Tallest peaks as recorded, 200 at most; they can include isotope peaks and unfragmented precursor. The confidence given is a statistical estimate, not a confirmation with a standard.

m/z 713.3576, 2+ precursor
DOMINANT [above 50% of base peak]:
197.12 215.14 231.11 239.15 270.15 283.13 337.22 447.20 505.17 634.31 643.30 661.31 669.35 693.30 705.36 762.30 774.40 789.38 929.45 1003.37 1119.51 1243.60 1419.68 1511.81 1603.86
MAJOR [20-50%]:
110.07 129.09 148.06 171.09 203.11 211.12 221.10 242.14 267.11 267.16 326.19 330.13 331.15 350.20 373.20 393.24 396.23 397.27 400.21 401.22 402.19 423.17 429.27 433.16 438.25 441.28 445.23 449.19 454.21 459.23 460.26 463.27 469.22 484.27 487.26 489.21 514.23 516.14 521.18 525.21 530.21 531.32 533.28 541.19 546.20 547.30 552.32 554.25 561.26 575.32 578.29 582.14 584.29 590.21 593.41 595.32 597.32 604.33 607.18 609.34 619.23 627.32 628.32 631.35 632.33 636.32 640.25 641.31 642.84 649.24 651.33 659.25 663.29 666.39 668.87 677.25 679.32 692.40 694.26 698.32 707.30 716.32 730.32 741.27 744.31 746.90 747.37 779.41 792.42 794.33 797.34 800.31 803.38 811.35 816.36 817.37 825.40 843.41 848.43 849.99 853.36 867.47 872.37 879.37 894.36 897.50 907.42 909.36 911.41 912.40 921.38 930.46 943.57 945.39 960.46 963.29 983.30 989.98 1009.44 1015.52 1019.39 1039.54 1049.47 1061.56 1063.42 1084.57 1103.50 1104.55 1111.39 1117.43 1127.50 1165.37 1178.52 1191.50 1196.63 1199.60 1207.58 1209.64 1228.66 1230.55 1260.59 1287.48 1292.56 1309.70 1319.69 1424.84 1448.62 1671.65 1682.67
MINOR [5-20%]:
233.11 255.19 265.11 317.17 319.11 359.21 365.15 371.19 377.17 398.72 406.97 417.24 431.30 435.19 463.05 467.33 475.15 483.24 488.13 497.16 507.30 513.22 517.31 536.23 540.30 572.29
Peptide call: TDFTLTISSLQAE
P(correct): 90%
Modified residues: none; Theoretical neutral mass: 1424.7035 Da; Precursor error: -2.0 ppm; Intensity explained: 10%; Bond coverage: 7 of 12; Source protein: Immunoglobulin kappa variable 4-1 (IGKV4-1, P06312); Location: 95-107; Taxon: Homo sapiens; Precursor neutral mass: 1424.701 Da; Stretches of unproven order: T1-D2, F3-L5, L10-Q11
Annotation: [(774.40, "b7-18"), (634.31, "y6"), (447.20, "b4-18"), (661.31, "b6-18"), (679.32, "b6"), (330.13, "y3-17"), (747.37, "y7"), (148.06, "y1"), (578.29, "b5"), (1207.58, "b11"), (460.26, "y4"), (848.43, "y8"), (1260.59, "b12-18"), (1209.64, "y11"), (1061.56, "b10-18"), (792.42, "b7"), (651.33, "a6")]

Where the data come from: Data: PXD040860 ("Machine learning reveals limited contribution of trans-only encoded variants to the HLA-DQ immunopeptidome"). The sample analysed here came from Homo sapiens. Experimental condition: run type: fraction series; strain: IHW09052; material: HLA-homozygous B lymphoblastoid cells; medium: RPMI with 15% fetal bovine serum and sodium pyruvate; extract: HLA-DQ-bound peptides (SPVL3 antibody affinity eluate); fraction: RP-HPLC fraction 25. The spectra come from peptides that were not subjected to protease digestion. For these measurements the instrument was TripleTOF 5600.